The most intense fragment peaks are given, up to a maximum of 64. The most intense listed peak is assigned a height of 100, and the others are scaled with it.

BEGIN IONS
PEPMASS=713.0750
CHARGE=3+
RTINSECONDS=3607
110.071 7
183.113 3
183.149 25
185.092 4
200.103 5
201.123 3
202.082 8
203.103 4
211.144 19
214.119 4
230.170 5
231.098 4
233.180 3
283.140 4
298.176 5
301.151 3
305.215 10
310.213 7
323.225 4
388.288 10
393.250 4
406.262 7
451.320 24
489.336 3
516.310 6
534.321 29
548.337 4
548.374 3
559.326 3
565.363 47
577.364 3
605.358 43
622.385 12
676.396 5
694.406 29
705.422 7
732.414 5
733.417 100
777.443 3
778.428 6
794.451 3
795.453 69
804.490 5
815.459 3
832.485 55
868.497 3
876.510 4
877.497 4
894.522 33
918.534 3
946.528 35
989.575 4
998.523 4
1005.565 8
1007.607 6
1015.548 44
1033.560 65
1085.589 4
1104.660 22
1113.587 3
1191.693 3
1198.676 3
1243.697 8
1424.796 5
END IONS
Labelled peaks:
internal-VT-H2O	183.11
internal-PI-CO	183.15
internal-SP	185.09
internal-QA	200.10
internal-VT	201.12
internal-NS	202.08
internal-TE-CO	203.10
internal-PI	211.14
internal-VN	214.12
internal-TE	231.10
internal-VNS-H2O	283.14
internal-SPI	298.18
internal-VNS	301.15
tag ion	305.22
internal-PIV	310.21
b1	406.26
y1	451.32
b2-H2O	516.31
b2	534.32
y2-NH3	548.34
y2	565.36
a3	577.36
b3	605.36
y3-H2O	676.40
y3	694.41
a4	705.42
b4	733.42
y4-H2O	777.44
y4-NH3	778.43
y4	795.45
a5	804.49
b5-NH3	815.46
b5	832.49
y5-H2O	876.51
y5-NH3	877.50
y5	894.52
a6	918.53
b6	946.53
a7	1005.57
y6	1007.61
b7-H2O	1015.55
b7	1033.56
y7	1104.66
b8-NH3	1113.59
y8	1191.69
b9	1243.70
Peptide call: [+304.2071]-TQAQVNSPIVTENK[+304.2071]
Estimated probability: 0.99
Close rivals: none close
Modified residues: a TMTpro tag on the N-terminus and a TMTpro tag on K14
Chemical formula: C80[13C]14H159N21[15N]4O30
Monoisotopic mass: 2136.2036 Da
Precursor mass error: -0.2 ppm
Explained intensity: 90%
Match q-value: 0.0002
Protein: Rho GTPase activating protein 32 (Arhgap32, A0ABK0LN08)
Location: 632-645
Order not fixed by the main ion series: none

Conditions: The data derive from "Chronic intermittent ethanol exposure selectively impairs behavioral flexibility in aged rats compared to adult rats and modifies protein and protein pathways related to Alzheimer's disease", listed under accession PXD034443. Taxon: Rattus norvegicus. Sample conditions: material: hippocampus; time: young adult (8 weeks old at start); tmt mix: ethanol gavage and water gavage rats; fraction: 1. The proteins were cleaved with trypsin. What were the spectra measured on? Q Exactive HF.